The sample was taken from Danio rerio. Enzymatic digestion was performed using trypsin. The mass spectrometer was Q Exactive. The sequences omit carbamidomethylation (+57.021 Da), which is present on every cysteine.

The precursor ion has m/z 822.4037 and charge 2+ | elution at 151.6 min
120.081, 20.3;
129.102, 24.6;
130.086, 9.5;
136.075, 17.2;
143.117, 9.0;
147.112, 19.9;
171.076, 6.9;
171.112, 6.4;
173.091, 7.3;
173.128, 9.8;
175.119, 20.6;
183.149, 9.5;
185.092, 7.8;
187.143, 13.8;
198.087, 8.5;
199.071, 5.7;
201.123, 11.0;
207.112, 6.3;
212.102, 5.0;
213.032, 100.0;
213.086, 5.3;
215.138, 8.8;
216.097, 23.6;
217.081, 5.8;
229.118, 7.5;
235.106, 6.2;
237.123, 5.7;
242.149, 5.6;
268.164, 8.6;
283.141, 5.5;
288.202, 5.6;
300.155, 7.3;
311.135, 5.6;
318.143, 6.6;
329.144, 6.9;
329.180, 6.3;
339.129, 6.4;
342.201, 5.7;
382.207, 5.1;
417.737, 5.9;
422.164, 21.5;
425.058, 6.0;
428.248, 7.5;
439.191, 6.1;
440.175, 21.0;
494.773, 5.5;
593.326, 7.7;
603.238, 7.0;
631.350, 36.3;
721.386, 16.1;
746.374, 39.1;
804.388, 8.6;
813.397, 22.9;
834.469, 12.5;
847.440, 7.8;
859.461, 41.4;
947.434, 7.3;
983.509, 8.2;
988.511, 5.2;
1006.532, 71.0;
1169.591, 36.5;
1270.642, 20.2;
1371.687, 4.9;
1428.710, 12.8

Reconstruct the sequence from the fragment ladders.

The precursor's neutral mass is 1642.793 Da, given m/z 822.4037 and charge 2+.

For the y series, read from the C-terminus and start from water plus a proton (19.018):
y1 175.119: +156.101 = R
y2 288.202: +113.083 = L/I
y ion 631.350: +343.148 = a gap (residues unknown)
y ion 746.374: +115.024 = D
y ion 859.461: +113.087 = L/I
y ion 1006.532: +147.071 = F
y ion 1169.591: +163.059 = Y
y ion 1270.642: +101.051 = T
y ion 1371.687: +101.045 = T
y ion 1428.710: +57.023 = G
Last y -> MH+ (whole peptide): 215.09 = perhaps N + T, or Q + S (order unknown)

These singly charged ions give only part of the sequence: {215.09}GTTYFLD{343.148}LR. Read L as L or I.

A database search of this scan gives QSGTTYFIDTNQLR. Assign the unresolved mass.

215.09 Da is QS, whose residues add up to 215.091.
343.148 Da is TNQ, whose residues add up to 343.149.
Whole peptide: calculated 1642.795 Da, measured 1642.793.

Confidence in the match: very high
Peaks accounted for: y8 at 1006.532 | y7 at 859.461 | y6 at 746.374 | y9 at 1169.591 | y5 at 631.350 | b2 at 216.097 | precursor-H2O 2+ at 813.397 | y1 at 175.119 | immonium F at 120.081 | y10 at 1270.642 | immonium Y at 136.075 | y12 at 1428.710 | internal ID-CO at 201.123 | b2-H2O at 198.087 | internal ID at 229.118 | internal DT at 217.081 | b2-NH3 at 199.071 | internal YF at 311.135 | y2 at 288.202 | internal QL at 242.149 | internal YF-CO at 283.141 | y8-H2O at 988.511 | y11 at 1371.687